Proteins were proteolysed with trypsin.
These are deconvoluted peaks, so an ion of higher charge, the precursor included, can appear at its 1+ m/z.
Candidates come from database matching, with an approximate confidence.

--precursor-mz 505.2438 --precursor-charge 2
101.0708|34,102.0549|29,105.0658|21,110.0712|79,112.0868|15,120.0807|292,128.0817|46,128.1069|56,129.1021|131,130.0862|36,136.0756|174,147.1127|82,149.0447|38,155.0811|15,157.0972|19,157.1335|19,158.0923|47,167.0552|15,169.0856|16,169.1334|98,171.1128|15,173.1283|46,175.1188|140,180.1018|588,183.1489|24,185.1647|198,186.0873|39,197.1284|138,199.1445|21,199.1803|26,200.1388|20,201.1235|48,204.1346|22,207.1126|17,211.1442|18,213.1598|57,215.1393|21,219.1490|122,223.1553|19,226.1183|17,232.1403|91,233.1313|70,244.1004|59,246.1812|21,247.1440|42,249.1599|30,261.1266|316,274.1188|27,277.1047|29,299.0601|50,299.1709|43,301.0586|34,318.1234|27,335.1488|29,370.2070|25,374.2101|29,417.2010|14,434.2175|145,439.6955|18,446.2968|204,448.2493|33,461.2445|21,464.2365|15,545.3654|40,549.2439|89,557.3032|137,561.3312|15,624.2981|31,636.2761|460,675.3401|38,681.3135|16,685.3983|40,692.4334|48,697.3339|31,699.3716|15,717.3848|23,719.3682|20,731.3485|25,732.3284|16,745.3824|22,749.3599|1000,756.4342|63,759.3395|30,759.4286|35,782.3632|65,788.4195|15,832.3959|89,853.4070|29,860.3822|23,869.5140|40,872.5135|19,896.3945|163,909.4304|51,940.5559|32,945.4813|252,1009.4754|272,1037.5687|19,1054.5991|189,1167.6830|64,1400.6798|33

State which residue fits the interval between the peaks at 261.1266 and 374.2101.
Gap of 113.0835 observed, consistent with residue mass 113.0841 for leucine or isoleucine (L/I).

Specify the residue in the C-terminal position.
Arginine (R)

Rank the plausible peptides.
LM(+15.99)LSDVC(+57.02)R
Posterior probability: 0.99

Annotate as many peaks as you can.
112.0868 Imm-R-NH3
158.0923 y1-NH3
175.1188 y1
197.1284 b2-CH4SO
233.1313 a2
261.1266 b2
318.1234 y2-NH3
335.1488 y2
374.2101 b3
434.2175 y3
439.6955 y7-H2O++
461.2445 b4
549.2439 y4
636.2761 y5
675.3401 b6
731.3485 y6-H2O
732.3284 y6-NH3
749.3599 y6
832.3959 y7-CH4SO
896.3945 y7
1009.4754 p

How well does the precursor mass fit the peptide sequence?
The calculated m/z comes out at 505.2439, for an error of -0.2 ppm.